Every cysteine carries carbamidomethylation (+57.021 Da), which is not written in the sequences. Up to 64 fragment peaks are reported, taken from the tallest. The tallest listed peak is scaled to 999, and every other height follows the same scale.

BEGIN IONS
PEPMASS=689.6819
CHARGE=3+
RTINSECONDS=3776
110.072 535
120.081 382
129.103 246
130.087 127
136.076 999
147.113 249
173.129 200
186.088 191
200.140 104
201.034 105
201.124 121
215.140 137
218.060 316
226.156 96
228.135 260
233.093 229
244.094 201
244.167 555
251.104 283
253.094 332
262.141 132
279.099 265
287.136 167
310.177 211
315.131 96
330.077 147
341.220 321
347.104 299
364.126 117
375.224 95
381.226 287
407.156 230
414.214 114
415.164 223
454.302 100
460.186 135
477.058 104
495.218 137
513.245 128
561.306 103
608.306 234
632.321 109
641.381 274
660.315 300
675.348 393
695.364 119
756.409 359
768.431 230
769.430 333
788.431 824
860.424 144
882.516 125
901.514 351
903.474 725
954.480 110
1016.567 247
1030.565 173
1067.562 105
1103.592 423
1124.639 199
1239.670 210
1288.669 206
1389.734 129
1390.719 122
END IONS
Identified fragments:
- 147.113: y1 +K
- 244.167: y2 +P
- 381.226: y3 +H
- 641.381: y5 +FL
- 756.409: y6 +D
- 903.474: y7 +F
- 1016.567: y8 +L
- 1103.592: y9 +S
- 1288.669: y11 +GQ
- 1389.734: y12 +T
- 695.364: y12 2+
- 279.099: b2 +YD
- 407.156: b3 +Q
- 129.103: y1-H2O
- 130.087: y1-NH3
- 226.156: y2-H2O
- 460.186: b4-H2O
- 251.104: a2
- 173.129: internal-SL-CO
- 186.088: internal-GQ
- 201.124: internal-SL
- 215.140: internal-LT
- 244.094: internal-DQ
- 287.136: internal-QAS
- 315.131: internal-DQA
- 513.245: internal-DFLH
- 110.072: imm(H)
- 120.081: imm(F)
- 136.076: imm(Y)
Peptide candidates:
* YDQASLTGQSLFDFLHPK | 99%
PTMs: none; Matched intensity: 52%; Species: Homo sapiens; Observed mass: 2066.024 Da

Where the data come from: Sample source (organism): Homo sapiens. Fragmented by HCD.